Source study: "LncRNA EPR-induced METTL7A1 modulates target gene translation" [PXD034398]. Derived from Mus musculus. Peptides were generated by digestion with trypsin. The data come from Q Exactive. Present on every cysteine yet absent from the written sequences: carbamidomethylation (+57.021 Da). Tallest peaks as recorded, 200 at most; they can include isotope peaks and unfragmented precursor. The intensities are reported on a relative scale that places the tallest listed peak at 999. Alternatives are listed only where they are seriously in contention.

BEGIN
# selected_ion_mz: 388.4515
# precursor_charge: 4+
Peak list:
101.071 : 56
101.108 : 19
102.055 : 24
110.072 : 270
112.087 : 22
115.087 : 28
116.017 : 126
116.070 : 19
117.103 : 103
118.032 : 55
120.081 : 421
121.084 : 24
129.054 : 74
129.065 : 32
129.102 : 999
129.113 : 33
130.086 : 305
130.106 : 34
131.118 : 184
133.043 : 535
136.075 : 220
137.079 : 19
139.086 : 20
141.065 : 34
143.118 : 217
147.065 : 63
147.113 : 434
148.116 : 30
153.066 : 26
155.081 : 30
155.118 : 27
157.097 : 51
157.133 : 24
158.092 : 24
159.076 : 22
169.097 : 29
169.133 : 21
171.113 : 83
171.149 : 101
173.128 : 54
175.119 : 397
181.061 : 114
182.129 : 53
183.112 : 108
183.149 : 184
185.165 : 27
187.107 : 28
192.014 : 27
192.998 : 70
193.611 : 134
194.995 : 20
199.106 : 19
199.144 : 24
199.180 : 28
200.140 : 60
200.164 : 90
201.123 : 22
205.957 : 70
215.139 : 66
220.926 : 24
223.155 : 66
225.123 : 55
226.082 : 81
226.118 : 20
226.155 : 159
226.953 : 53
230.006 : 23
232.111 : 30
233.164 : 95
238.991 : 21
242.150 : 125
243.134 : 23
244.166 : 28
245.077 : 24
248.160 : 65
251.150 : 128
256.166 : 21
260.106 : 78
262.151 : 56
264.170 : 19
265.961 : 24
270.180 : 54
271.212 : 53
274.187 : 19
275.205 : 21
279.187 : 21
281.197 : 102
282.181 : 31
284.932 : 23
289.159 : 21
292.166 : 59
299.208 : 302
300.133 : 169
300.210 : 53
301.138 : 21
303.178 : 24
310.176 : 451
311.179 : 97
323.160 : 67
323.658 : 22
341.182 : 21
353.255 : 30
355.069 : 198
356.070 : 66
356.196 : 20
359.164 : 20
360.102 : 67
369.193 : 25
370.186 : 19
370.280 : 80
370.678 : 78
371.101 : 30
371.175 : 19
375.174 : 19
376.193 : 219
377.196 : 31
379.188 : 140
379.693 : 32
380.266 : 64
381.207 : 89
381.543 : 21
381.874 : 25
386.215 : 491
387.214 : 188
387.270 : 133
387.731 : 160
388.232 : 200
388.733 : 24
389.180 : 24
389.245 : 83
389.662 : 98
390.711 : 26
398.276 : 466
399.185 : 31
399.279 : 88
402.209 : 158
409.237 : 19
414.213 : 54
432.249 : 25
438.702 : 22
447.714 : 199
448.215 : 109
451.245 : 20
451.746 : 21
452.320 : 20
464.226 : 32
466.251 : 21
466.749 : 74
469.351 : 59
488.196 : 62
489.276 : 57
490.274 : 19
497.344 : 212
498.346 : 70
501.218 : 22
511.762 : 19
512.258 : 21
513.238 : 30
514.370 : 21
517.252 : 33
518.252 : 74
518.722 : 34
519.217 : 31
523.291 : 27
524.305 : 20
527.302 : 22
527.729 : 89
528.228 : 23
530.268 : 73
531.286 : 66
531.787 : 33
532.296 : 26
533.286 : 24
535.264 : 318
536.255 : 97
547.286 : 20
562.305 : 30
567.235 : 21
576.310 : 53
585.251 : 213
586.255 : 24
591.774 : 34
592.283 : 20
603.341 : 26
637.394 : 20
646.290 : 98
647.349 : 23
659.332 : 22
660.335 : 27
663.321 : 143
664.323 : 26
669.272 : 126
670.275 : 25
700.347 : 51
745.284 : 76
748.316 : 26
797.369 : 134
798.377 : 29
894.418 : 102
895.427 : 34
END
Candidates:
#1 KAVVVCPKDEDYK [confident]
Molecular formula: C68H111N17O22S | Monoisotopic mass: 1549.7810 Da | Error: -2.7 ppm | Share of listed intensity explained: 40% | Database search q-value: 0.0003 | Protein match: Heterogeneous nuclear ribonucleoprotein U (Hnrnpu, Q8VEK3) | Protein's organism: Mus musculus | Neutral mass: 1549.777 Da
Assignments: a1+ (101.11), imm E (102.06), y1-H2O+ (129.10), y1-NH3+ (130.09), y1-H2O+ isotope (130.11), imm C(cam) (133.04), imm Y (136.08), imm Y isotope (137.08), y1+ (147.11), y1+ isotope (148.12), b2-H2O+ (182.13), b2-NH3+ (183.11), b2+ (200.14), int(AVV) (270.18), a3+ (271.21), b3-H2O+ (281.20), b3-NH3+ (282.18), y2-H2O+ (292.17), b3+ (299.21), b3+ isotope (300.21), y2+ (310.18), y2+ isotope (311.18), int(PKD) (341.18), int(DED) (360.10), a4+ (370.28), b4-H2O+ (380.27), b4+ (398.28), y6++ (399.19), b4+ isotope (399.28), y7++ (447.71), y7++ isotope (448.22), a5+ (469.35), int(KDED) (488.20), b5+ (497.34), b5+ isotope (498.35), y8-H2O++ (518.72), y8-NH3++ (519.22), y8++ (527.73), y8++ isotope (528.23), int(PKDED) (585.25), int(PKDED) isotope (586.26), y5+ (669.27), y5+ isotope (670.28), int(PKDEDY) (748.32), y6+ (797.37), y6+ isotope (798.38), y7+ (894.42), y7+ isotope (895.43)